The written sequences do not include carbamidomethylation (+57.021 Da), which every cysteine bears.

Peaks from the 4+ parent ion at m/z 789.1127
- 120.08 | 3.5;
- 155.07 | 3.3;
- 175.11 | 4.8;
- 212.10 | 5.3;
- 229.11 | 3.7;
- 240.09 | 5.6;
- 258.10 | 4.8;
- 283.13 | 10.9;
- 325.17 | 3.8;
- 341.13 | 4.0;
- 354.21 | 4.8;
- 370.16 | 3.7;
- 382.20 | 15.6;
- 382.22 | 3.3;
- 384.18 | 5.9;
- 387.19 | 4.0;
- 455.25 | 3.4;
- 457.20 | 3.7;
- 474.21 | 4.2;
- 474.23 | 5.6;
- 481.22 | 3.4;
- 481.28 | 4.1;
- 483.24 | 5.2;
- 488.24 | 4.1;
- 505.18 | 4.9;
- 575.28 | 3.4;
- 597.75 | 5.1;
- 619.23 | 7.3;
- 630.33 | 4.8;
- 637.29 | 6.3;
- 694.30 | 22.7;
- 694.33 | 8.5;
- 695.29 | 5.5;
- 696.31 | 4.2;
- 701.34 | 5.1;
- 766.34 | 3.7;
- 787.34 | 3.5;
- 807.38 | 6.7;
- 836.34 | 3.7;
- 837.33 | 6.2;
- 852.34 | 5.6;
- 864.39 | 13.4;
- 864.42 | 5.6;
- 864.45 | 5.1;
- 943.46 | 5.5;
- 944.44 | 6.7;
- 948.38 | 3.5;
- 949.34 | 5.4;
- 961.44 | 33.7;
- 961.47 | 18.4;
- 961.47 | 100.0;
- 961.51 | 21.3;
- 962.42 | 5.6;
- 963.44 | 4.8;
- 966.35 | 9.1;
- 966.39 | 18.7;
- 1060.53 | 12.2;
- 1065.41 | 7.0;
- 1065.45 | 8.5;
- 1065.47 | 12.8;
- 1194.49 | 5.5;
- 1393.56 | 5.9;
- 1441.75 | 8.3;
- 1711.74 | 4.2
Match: NPEN(+0.98)YFAEVEQAAFTPANVVPGIGYSPDR
Probability: 80%
Lower-ranked matches: N(+0.98)PENYFAEVEQAAFTPANVVPGIGYSPDR 15%
Protein: Catalase (katA, Q9ZKX5) | Location: 302-330 | Species: Helicobacter pylori
Explained peaks (first sequence):
| m/z | ion |
|---|---|
| 961.47 | y9+ |
| 694.30 | y6+ |
| 966.39 | b8+ |
| 1060.53 | y10+ |
| 283.13 | internal PAN |
| 1065.45 | b9+ |
| 1441.75 | y14+ |
| 619.23 | b5+ |
| 944.44 | y9-NH3+ |
| 807.38 | y7+ |
| 637.29 | y5+ |
| 837.33 | b7+ |
| 384.18 | internal TPAN |
| 1393.56 | b12+ |
| 864.42 | y8+ |
| 474.23 | y4+ |
| 1194.49 | b10+ |
| 943.46 | y9-H2O+ |
| 949.34 | b8-NH3+ |
| 212.10 | b2+ |
| 505.18 | internal PEN(+0.98)Y |
| 488.24 | internal PGIGY |
| 481.28 | internal PANVV |
| 341.13 | b3+ |
| 387.19 | y3+ |
| 457.20 | y4-NH3+ |
| 229.11 | y4-NH3++ |
| 370.16 | y3-NH3+ |
| 120.08 | imm. F |
| 948.38 | b8-H2O+ |
| 481.22 | y9++ |

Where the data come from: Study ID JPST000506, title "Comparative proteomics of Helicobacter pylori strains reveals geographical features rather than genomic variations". The sample: organism: Helicobacter pylori. Protein cleavage by trypsin.